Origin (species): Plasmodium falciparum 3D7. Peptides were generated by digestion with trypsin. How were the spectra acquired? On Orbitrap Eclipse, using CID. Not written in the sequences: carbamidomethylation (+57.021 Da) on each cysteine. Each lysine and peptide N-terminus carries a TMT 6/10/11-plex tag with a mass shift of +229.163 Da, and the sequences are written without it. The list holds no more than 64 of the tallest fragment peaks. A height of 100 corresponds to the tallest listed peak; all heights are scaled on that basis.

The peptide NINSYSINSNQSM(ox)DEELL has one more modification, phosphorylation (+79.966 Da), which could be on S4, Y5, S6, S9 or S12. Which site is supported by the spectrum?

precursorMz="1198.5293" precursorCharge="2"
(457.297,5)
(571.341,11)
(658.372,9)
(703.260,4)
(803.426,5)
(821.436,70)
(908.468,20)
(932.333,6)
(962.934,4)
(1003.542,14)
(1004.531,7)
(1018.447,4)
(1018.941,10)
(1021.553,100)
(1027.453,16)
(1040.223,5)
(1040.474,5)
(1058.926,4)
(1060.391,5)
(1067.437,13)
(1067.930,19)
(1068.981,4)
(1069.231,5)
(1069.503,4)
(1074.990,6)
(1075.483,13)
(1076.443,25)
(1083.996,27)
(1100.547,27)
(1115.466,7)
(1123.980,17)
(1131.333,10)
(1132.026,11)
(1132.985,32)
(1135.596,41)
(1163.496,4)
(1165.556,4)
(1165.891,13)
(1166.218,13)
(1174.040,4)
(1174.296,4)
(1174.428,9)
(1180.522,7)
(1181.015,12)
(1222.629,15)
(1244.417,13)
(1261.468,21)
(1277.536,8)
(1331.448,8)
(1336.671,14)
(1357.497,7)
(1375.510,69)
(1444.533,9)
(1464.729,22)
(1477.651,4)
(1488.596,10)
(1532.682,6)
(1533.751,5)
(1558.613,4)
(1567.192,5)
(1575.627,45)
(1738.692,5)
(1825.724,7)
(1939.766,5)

Take b9+ at 1222.629, b10+ at 1336.671 and b11+ at 1464.729: this evidence fits S12 and not S9. On the basis of b7+ at 1021.553, b8+ at 1135.596 and y11+ at 1375.510, the site that fits is S12, not S6. For b5+ at 821.436, b7+ at 1021.553 and y11+ at 1375.510, S12 gives a match and placement on Y5 gives none. The modified site is S12, giving NINSYSINSNQS(ph)M(ox)DEELL.

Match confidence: 0.99
Peak assignments:
- b2+, 457.297
- b3+, 571.341
- b4+, 658.372
- b5-H2O+, 803.426
- b5+, 821.436
- b6+, 908.468
- y7+, 932.333
- b7-H2O+, 1003.542
- b7-NH3+, 1004.531
- b7+, 1021.553
- y8+, 1060.391
- b8+, 1135.596
- y10-H3PO4+, 1163.496
- y9+, 1174.428
- b9+, 1222.629
- y10+, 1261.468
- y11-H3PO4+, 1277.536
- b10+, 1336.671
- y11-H2O+, 1357.497
- y11+, 1375.510
- b11+, 1464.729
- y13-H3PO4+, 1477.651
- y12+, 1488.596
- b12-H3PO4+, 1533.751
- y13-NH3+, 1558.613
- y13+, 1575.627
- y14+, 1738.692
- y15+, 1825.724
- y16+, 1939.766